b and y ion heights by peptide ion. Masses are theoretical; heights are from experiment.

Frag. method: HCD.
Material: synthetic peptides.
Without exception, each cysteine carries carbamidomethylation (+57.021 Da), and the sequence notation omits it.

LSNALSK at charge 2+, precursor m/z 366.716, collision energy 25
  147.11=40 <y1>
  201.12=130 <b2>
  234.14=150 <y2>
  315.17=10 <b3>
  347.23=80 <y3>
  386.20=60 <b4>
  418.27=80 <y4>
  532.31=380 <y5>
  619.34=999 <y6>

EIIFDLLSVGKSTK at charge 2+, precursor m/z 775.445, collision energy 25
  147.11=87 <y1>
  243.13=543 <b2>
  248.16=43 <y2>
  335.19=217 <y3>
  356.22=348 <b3>
  463.29=65 <y4>
  503.29=87 <b4>
  520.31=304 <y5>
  524.31=22 <y10++>
  597.84=348 <y11++>
  618.31=217 <b5>
  619.38=174 <y6>
  654.38=999 <y12++>
  706.41=652 <y7>
  710.92=109 <y13++>
  731.40=282 <b6>
  819.49=500 <y8>
  844.48=130 <b7>
  931.51=65 <b8>
  932.58=304 <y9>
  1047.60=478 <y10>
  1087.60=43 <b10>
  1194.67=673 <y11>
  1215.70=22 <b11>
  1302.73=43 <b12>
  1307.76=239 <y12>
  1403.78=43 <b13>

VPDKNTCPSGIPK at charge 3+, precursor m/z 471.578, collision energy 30
  147.11=120 <y1>
  197.13=40 <b2>
  244.17=999 <y2>
  299.68=200 <y6++>
  379.70=20 <y7++>
  414.27=60 <y4>
  501.30=100 <y5>
  551.29=160 <y10++>
  598.36=609 <y6>
  608.80=280 <y11++>
  657.33=899 <y12++>
  758.39=90 <y7>
  815.37=20 <b7>
  859.43=110 <y8>
  973.48=180 <y9>
  1056.48=10 <b10>
  1101.57=20 <y10>

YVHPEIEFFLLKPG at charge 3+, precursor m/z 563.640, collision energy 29
  173.09=719 <y2>
  264.18=110 <y5++>
  301.19=420 <y3>
  313.65=40 <b5++>
  337.72=160 <y6++>
  370.19=20 <b6++>
  400.20=440 <b3>
  411.25=60 <y7++>
  414.27=589 <y4>
  434.71=110 <b7++>
  508.25=100 <b8++>
  527.36=759 <y5>
  581.78=40 <b9++>
  626.29=280 <b5>
  674.42=470 <y6>
  739.38=400 <b6>
  821.49=130 <y7>
  868.42=999 <b7>
  950.53=20 <y8>
  1015.49=789 <b8>
  1162.56=300 <b9>
  1275.64=80 <b10>
  1388.72=30 <b11>

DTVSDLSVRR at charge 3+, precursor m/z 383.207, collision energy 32
  175.12=370 <y1>
  215.65=20 <y3++>
  217.08=140 <b2>
  259.16=50 <y4++>
  315.71=769 <y5++>
  316.15=30 <b3>
  373.22=140 <y6++>
  416.74=999 <y7++>
  430.29=20 <y3>
  466.27=589 <y8++>
  516.79=40 <y9++>
  517.32=90 <y4>
  630.40=30 <y5>
  745.43=30 <y6>
  832.46=50 <y7>

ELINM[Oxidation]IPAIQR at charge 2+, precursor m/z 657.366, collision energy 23
  175.12=30 <y1>
  243.13=150 <b2>
  303.18=100 <y2>
  356.22=60 <b3>
  416.26=30 <y3>
  470.26=20 <b4>
  479.76=160 <y8++>
  487.30=30 <y4>
  536.30=210 <y9++>
  584.35=999 <y5>
  592.84=20 <y10++>
  617.30=90 <b5>
  697.44=180 <y6>
  730.38=130 <b6>
  844.47=90 <y7>
  958.51=210 <y8>
  1011.55=20 <b9>
  1071.60=40 <y9>

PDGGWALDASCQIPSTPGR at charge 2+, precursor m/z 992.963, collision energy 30
  175.12=30 <y1>
  213.09=40 <b2>
  232.14=10 <y2>
  270.11=60 <b3>
  327.13=80 <b4>
  329.19=260 <y3>
  430.24=40 <y4>
  513.21=90 <b5>
  517.27=40 <y5>
  584.25=200 <b6>
  614.33=999 <y6>
  697.33=90 <b7>
  727.41=90 <y7>
  812.36=110 <b8>
  855.47=50 <y8>
  883.39=40 <b9>
  970.43=20 <b10>
  1015.50=100 <y9>
  1102.53=190 <y10>
  1173.57=220 <y11>
  1258.52=50 <b12>
  1288.59=290 <y12>
  1371.60=70 <b13>
  1401.68=200 <y13>
  1472.72=160 <y14>
  1658.80=10 <y15>

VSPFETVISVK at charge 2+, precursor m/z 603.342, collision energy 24
  187.11=50 <b2>
  510.29=999 <y9++>
  553.81=90 <y10++>
  646.41=20 <y6>
  775.46=40 <y7>
  922.52=30 <y8>
  1019.58=80 <y9>

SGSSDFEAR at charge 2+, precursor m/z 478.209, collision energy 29
  145.06=629 <b2>
  175.12=150 <y1>
  232.09=290 <b3>
  246.16=260 <y2>
  261.64=10 <y4++>
  319.15=30 <y5++>
  362.67=70 <y6++>
  375.20=400 <y3>
  406.18=120 <y7++>
  434.15=60 <b5>
  522.27=999 <y4>
  637.29=979 <y5>
  724.33=999 <y6>
  811.36=679 <y7>
  868.38=200 <y8>

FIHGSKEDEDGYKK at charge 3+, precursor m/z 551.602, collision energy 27
  147.11=170 <y1>
  261.16=100 <b2>
  398.22=170 <b3>
  400.21=40 <b7++>
  457.72=140 <b8++>
  495.29=90 <y4>
  522.24=40 <b9++>
  542.27=30 <b5>
  579.76=30 <b10++>
  610.32=40 <y5>
  628.29=440 <y11++>
  689.80=50 <b12++>
  696.82=999 <y12++>
  739.36=80 <y6>
  753.37=30 <y13++>
  753.85=120 <b13++>
  854.39=70 <y7>
  983.43=30 <y8>

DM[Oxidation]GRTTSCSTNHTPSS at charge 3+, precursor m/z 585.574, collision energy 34
  106.05=889 <y1>
  193.08=210 <y2>
  263.07=330 <b2>
  290.13=999 <y3>
  339.65=180 <b6++>
  383.16=170 <b7++>
  391.18=100 <y4>
  463.18=130 <b8++>
  476.19=90 <b4>
  577.24=100 <b5>
  642.28=160 <y6>
  678.29=350 <b6>
  682.77=589 <b12++>
  733.29=999 <b13++>
  743.33=240 <y7>
  746.83=480 <y14++>
  765.32=549 <b7>
  825.34=470 <b15++>
  830.36=370 <y8>
  925.35=100 <b8>
  1227.47=120 <b11>

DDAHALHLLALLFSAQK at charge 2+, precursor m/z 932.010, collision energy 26
  147.11=100 <y1>
  231.06=30 <b2>
  275.17=260 <y2>
  346.21=190 <y3>
  433.24=460 <y4>
  439.16=490 <b4>
  510.19=849 <b5>
  529.27=160 <b10++>
  580.31=370 <y5>
  585.82=320 <b11++>
  623.28=789 <b6>
  642.36=270 <b12++>
  693.39=320 <y6>
  712.93=50 <y13++>
  715.89=80 <b13++>
  759.41=90 <b14++>
  760.34=390 <b7>
  781.46=290 <y14++>
  794.93=40 <b15++>
  806.48=200 <y7>
  816.98=999 <y15++>
  858.96=150 <b16++>
  873.42=410 <b8>
  877.51=380 <y8>
  986.51=340 <b9>
  990.60=500 <y9>
  1057.54=270 <b10>
  1103.68=539 <y10>
  1170.63=340 <b11>
  1240.74=769 <y11>
  1283.71=290 <b12>
  1353.83=360 <y12>
  1424.86=260 <y13>
  1430.78=200 <b13>
  1517.81=80 <b14>
  1588.85=50 <b15>

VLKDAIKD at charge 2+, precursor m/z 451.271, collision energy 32
  134.04=50 <y1>
  213.16=180 <b2>
  262.14=569 <y2>
  345.20=300 <y6++>
  375.22=90 <y3>
  401.74=280 <y7++>
  446.26=160 <y4>
  456.28=40 <b4>
  527.32=220 <b5>
  561.29=440 <y5>
  640.40=150 <b6>
  689.38=999 <y6>
  802.47=340 <y7>

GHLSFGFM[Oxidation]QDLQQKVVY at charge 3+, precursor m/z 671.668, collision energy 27
  182.08=869 <y1>
  195.09=110 <b2>
  281.15=390 <y2>
  308.17=130 <b3>
  373.68=50 <b7++>
  395.20=70 <b4>
  447.20=190 <b8++>
  508.31=50 <y4>
  511.23=60 <b9++>
  542.27=50 <b5>
  568.75=130 <b10++>
  599.29=60 <b6>
  625.29=60 <b11++>
  634.32=20 <y10++>
  636.37=50 <y5>
  689.32=140 <b12++>
  746.36=200 <b7>
  753.35=310 <b13++>
  764.43=60 <y6>
  809.90=20 <y13++>
  817.39=460 <b14++>
  866.93=999 <b15++>
  877.51=40 <y7>
  893.40=90 <b8>
  916.46=410 <b16++>
  1021.46=30 <b9>
  1120.60=20 <y9>
  1136.48=70 <b10>
  1249.57=60 <b11>
  1377.63=70 <b12>
  1505.68=40 <b13>